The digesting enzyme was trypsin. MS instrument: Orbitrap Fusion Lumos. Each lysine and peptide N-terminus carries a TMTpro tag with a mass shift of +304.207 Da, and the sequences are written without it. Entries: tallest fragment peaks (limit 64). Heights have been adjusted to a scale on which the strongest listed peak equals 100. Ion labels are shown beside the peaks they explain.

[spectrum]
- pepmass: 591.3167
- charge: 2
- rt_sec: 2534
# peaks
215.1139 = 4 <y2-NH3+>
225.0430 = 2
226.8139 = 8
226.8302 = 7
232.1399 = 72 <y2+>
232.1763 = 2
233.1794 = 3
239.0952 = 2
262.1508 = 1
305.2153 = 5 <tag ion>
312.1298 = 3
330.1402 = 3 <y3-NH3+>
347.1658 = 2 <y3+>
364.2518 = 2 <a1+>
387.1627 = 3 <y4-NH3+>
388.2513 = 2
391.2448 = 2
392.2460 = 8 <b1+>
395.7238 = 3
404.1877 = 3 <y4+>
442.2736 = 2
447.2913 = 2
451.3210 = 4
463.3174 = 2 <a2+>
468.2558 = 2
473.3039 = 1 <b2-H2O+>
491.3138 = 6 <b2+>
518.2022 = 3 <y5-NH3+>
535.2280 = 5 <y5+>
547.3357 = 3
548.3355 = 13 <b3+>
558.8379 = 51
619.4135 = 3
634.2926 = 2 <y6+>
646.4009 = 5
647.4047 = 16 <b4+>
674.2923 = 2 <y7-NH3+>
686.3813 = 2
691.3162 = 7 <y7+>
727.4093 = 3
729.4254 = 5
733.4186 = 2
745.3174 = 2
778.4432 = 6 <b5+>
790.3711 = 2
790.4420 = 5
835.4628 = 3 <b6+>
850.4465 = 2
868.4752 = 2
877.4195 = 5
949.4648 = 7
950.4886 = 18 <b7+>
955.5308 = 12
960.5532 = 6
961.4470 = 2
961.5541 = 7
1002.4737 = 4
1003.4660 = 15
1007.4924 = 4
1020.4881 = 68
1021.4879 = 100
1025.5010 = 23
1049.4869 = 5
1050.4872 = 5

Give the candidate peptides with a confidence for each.
SVGVMGDGR
How sure: 0.99

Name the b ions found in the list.
b1, b2, b3, b4, b5, b6 and b7.

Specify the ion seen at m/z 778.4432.
mz=778.4432; ion=b5+; description=the first 5 residues (SVGVM), charge 1+

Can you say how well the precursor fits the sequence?
Expected m/z 591.3170; deviation -0.5 ppm.

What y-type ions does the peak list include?
y2, y3, y4, y5, y6 and y7.